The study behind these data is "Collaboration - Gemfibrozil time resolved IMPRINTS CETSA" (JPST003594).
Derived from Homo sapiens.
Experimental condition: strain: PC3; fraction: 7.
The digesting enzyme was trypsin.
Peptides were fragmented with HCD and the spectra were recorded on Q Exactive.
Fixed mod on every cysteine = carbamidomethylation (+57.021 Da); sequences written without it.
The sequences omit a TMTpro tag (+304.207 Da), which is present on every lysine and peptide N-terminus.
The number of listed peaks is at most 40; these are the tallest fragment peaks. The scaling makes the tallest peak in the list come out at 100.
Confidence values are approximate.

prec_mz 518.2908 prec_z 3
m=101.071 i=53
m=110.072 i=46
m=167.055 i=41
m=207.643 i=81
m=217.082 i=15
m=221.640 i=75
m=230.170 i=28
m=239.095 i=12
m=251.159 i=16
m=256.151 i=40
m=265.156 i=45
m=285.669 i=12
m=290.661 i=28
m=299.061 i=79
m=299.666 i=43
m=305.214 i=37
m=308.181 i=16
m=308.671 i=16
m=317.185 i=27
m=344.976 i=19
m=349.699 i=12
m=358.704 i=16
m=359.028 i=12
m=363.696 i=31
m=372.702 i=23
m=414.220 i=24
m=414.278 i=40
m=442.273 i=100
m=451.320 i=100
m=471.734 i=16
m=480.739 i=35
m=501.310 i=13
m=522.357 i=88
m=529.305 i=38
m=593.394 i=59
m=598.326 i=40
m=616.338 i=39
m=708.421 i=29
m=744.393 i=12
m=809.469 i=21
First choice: HSSQTDAAK
Conf.: confident
PTMs: only the fixed ones
Formula: C53[13C]14H111N15[15N]4O22
Calculated monoisotopic mass: 1551.8502 Da
Precursor error: +0.2 ppm
Intensity explained: 73%
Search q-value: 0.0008
Protein: Hematopoietic lineage cell-specific protein (HCLS1, P14317)
Protein positions: 110-118
Species: Homo sapiens
Precursor neutral mass: 1551.851 Da
Fragment matches:
101.071	Q immonium
110.072	H immonium
217.082	int. TD
221.640	b1++
256.151	b2-H2O++
265.156	b2++
299.666	b3-H2O++
305.214	whole tag
308.671	b3++
363.696	b4-H2O++
372.702	b4++
414.220	b5-H2O++
414.278	a1
442.273	b1
451.320	y1
471.734	b6-H2O++
480.739	b6++
501.310	a2
522.357	y2
529.305	b2
593.394	y3
598.326	b3-H2O
616.338	b3
708.421	y4
744.393	b4
809.469	y5